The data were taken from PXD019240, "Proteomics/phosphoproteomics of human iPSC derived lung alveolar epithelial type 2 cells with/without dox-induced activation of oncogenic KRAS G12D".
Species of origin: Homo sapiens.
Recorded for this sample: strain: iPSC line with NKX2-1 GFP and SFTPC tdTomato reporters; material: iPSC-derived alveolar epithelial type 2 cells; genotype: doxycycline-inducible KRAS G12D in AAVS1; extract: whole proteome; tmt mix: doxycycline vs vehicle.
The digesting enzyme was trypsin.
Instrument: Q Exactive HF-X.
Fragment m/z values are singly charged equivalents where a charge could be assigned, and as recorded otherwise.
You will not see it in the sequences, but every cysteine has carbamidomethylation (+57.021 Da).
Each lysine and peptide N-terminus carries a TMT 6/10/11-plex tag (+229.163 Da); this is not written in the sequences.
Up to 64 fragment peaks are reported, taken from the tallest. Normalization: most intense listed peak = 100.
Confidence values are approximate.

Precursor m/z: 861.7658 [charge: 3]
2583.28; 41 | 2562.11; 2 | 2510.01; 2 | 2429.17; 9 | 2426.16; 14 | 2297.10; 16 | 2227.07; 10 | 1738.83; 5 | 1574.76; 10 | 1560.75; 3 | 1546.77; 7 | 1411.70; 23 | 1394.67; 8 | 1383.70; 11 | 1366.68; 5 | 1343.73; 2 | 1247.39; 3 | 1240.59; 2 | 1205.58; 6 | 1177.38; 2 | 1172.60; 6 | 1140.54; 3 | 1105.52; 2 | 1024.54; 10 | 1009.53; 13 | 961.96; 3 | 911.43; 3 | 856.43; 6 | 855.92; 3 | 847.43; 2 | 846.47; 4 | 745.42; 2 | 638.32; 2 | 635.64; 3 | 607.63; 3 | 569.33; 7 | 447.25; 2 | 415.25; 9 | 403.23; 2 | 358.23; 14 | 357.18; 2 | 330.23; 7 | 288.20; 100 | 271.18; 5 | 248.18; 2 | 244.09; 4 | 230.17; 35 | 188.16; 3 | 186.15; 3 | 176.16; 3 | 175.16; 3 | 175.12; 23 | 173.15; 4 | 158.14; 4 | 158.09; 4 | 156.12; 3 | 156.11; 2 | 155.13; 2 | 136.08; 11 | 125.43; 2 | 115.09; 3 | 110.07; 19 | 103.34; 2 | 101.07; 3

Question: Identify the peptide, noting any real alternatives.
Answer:
* QGPGPSRDYSHYYTTIQDLR (prob. 99%)

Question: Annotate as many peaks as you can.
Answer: 101.07 = Imm-Q, 110.07 = Imm-H, 136.08 = Imm-Y, 158.09 = y1-17, 175.12 = y1, 230.17 = tag ion, 244.09 = int(QD), 271.18 = y2-17, 288.20 = y2, 330.23 = a1, 357.18 = int(IQD), 358.23 = b1, 403.23 = y3, 415.25 = b2, 569.33 = b4, 745.42 = y6, 846.47 = y7, 911.43 = b14-17^2, 961.96 = b15-17^2, 1009.53 = y8, 1024.54 = b8, 1172.60 = y9, 1383.70 = a11, 1394.67 = b11-17, 1411.70 = b11, 1546.77 = a12, 1574.76 = b12, 2583.28 = parent

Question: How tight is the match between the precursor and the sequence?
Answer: The error is +1.5 ppm relative to the theoretical m/z of 861.7645.